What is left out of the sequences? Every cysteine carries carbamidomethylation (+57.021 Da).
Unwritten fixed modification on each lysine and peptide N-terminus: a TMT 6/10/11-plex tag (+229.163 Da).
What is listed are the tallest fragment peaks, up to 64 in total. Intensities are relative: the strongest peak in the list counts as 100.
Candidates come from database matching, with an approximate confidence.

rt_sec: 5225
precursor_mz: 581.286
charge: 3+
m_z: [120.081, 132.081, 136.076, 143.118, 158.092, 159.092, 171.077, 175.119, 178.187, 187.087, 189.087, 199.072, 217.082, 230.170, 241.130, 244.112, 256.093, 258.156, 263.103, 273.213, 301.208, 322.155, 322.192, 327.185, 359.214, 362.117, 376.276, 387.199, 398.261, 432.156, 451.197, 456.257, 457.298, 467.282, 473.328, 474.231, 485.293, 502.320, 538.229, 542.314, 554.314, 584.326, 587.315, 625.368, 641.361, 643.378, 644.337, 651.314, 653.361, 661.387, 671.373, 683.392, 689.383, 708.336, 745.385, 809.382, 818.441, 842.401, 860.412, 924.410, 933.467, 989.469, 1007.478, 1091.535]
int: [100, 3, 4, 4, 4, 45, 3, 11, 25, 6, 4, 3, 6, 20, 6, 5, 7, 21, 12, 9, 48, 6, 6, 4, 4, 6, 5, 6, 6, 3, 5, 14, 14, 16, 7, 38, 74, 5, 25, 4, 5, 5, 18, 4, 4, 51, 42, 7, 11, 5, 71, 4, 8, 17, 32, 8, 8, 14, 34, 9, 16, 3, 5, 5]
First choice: APSWFDTGLSEM(ox)R 0.99
Modifications: oxidation on M12
Chemical formula: C74[13C]4H117N18[15N]O24S
Calculated monoisotopic mass: 1740.8344 Da
Bonds covered: 12 of 12
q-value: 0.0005
Protein: Alpha-crystallin B chain (CRYAB, P02511)
Residues: 57-69
Observed mass: 1740.836 Da
Peak assignments: imm F 120.081, b3+ 485.293, b4+ 671.373, a4+ 643.378, b1+ 301.208, imm W 159.092, y6-CH4SO+ 644.337, y4-CH4SO+ 474.231, y8-CH4SO+ 860.412, y7-CH4SO+ 745.385, y4+ 538.229, y2-CH4SO+ 258.156, whole tag 230.170, y5-CH4SO+ 587.315, y6+ 708.336, b6+ 933.467, b3-H2O+ 467.282, a3+ 457.298, internal FD 263.103, y1+ 175.119, b4-H2O+ 653.361, a1+ 273.213, y8+ 924.410, y7+ 809.382, b5+ 818.441, y5+ 651.314, y2+ 322.155, internal DT 217.082, b2+ 398.261, y3-CH4SO+ 387.199, y3+ 451.197, b8+ 1091.535, y9-CH4SO+ 1007.478, y1-NH3+ 158.092, internal DT-CO 189.087, internal DT-H2O 199.072

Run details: The origin of the sample is Homo sapiens. The study examines how exposure to conventional glucose-based peritoneal dialysis fluid changes the proteome of peritoneal vascular endothelium. Omental arterioles were micro-dissected from biopsies of children on peritoneal dialysis and of age-matched controls with normal renal function, then compared by TMT multiplexed proteomics; a parallel in vitro endothelial cell model tested dialysis fluid with and without alanyl-glutamine. Cleavage enzyme: trypsin. Instrument: Q Exactive; fragmentation: HCD.